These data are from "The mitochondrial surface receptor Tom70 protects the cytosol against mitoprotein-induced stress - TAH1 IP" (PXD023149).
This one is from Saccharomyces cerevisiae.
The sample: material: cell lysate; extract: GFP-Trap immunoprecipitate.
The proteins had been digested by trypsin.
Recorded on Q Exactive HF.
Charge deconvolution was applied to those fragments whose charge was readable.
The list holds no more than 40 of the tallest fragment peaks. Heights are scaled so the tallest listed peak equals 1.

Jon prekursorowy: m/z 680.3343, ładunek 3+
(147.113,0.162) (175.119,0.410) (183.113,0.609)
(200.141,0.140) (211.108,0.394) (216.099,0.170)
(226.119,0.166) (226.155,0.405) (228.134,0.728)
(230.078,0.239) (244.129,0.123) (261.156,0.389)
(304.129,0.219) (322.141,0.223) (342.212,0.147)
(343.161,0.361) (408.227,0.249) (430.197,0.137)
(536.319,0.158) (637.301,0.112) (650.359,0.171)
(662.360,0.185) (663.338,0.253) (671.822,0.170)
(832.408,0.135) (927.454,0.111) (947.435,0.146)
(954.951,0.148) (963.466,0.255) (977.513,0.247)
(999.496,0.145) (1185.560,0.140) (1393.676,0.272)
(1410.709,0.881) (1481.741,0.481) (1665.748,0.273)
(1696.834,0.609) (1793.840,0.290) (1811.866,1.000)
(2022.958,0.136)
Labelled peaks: 147.113 (y1), 261.156 (y2), 408.227 (y3), 536.319 (y4), 650.359 (y5), 977.513 (y8), 1185.560 (y10), 1410.709 (y12), 1481.741 (y13), 1696.834 (y15), 1811.866 (y16), 963.466 (y17++), 228.134 (b2), 343.161 (b3), 430.197 (b4), 244.129 (y2-NH3), 1393.676 (y12-NH3), 1793.840 (y16-H2O), 954.951 (y17-NH3++), 211.108 (b2-NH3), 200.141 (a2), 216.099 (int SQ), 226.155 (int PK), 230.078 (int ND)
Peptide call: LNDSQAPKADAQQNKFNK, carrying a sodium ion in place of a proton (+21.982 Da) at an undetermined site (90%)
Source protein: Immunoglobulin G-binding protein A (spa, P38507)
Protein's organism: Staphylococcus aureus